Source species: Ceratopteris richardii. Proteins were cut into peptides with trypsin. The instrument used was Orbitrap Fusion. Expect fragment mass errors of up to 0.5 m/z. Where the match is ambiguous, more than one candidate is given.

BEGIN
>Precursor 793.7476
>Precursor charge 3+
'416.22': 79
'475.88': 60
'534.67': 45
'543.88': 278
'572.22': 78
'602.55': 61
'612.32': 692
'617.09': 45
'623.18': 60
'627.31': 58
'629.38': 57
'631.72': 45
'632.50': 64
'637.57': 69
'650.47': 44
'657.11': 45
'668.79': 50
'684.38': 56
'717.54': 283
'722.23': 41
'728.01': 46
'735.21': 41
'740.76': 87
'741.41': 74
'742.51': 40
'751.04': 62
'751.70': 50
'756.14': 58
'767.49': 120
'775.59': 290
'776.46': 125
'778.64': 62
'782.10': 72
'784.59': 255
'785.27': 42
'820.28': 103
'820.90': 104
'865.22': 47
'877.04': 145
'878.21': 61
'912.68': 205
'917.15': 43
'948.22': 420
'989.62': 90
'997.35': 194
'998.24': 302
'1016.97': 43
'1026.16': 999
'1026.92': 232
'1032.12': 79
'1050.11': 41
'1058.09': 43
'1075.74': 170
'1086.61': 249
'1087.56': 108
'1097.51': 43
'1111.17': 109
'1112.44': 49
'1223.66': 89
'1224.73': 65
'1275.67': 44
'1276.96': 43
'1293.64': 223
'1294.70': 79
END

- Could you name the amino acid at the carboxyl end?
  Arginine, symbol R.

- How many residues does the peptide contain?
  It contains 24 residues.

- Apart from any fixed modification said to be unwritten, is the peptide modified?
  No.

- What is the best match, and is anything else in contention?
  * ASAVGVAAIHDETAPGNSVTDLKR (confidence 0.99)

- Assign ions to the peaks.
    416.22 y_3
  543.88 y_10^2+
  627.31 b_8
  717.54 y_21^3+
  820.90 y_15^2+
  877.04 y_16^2+
  912.68 y_17^2+
  948.22 y_18^2+
  989.62 y_9
  997.35 y_19^2+
  1026.16 y_20^2+
  1075.74 y_21^2+
  1086.61 y_10
  1087.56 y_10 isotope
  1111.17 y_22^2+
  1275.67 b_14-18
  1293.64 b_14
  1294.70 b_14 isotope

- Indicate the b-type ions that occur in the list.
  b8 and b14.

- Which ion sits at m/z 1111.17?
  For m/z 1111.17, the assignment is y_22^2+: the last 22 residues (AVGVAAIHDETAPGNSVTDLKR), charge 2+.

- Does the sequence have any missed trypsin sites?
  The number of missed sites is 1: after K23.

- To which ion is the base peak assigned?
  Identity of m/z 1026.16: y_20^2+ - the last 20 residues (GVAAIHDETAPGNSVTDLKR), charge 2+.